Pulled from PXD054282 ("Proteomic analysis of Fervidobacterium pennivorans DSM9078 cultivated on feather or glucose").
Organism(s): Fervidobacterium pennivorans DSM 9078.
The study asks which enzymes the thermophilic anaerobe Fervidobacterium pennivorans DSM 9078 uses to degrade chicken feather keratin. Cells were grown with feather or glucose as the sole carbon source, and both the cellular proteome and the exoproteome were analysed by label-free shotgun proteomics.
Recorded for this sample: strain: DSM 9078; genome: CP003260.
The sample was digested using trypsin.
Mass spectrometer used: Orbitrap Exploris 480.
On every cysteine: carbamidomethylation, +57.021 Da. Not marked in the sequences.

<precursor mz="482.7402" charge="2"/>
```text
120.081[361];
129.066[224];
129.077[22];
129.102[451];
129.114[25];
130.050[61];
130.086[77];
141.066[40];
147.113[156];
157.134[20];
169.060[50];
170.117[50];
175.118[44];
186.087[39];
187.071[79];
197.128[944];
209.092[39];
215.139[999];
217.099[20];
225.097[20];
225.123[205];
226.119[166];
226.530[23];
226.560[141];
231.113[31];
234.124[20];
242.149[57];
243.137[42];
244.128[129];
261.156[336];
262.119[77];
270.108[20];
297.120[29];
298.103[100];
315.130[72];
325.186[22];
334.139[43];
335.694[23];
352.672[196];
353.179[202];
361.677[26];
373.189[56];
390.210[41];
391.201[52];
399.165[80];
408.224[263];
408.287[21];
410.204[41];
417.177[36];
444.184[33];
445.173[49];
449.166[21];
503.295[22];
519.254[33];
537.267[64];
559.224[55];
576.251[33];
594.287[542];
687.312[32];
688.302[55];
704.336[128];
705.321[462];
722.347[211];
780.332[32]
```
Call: EIQGEFNK, probability 0.99
Elemental formula: C42H65N11O15
Precursor mass error: -0.3 ppm
Bond coverage: 6 of 7
Source protein: Fibronectin type-III domain-containing protein (Ferpe_1845, H9UEF3)
Protein positions: 826-833
Observed mass: 963.466 Da
Stretches of unproven order: E1-I2
Fragment annotation: a2+ at 215.139, y5+ at 594.287, y6-NH3+ at 705.321, y1-H2O+ at 129.102, immonium F at 120.081, y2+ at 261.156, y3+ at 408.224, y6+ at 722.347, b2-H2O+ at 225.123, b3-H2O+ at 353.179, y6-H2O++ at 352.672, y1+ at 147.113, y2-NH3+ at 244.128, GE internal at 187.071, y1-NH3+ at 130.086, FN internal at 262.119, QGE internal at 315.130, y4+ at 537.267, IQ internal at 242.149, y3-NH3+ at 391.201, GE-H2O internal at 169.060, GEF internal at 334.139, b4-H2O+ at 410.204, QG internal at 186.087, y4-H2O+ at 519.254, QGE-H2O internal at 297.120, y6++ at 361.677, FN-CO internal at 234.124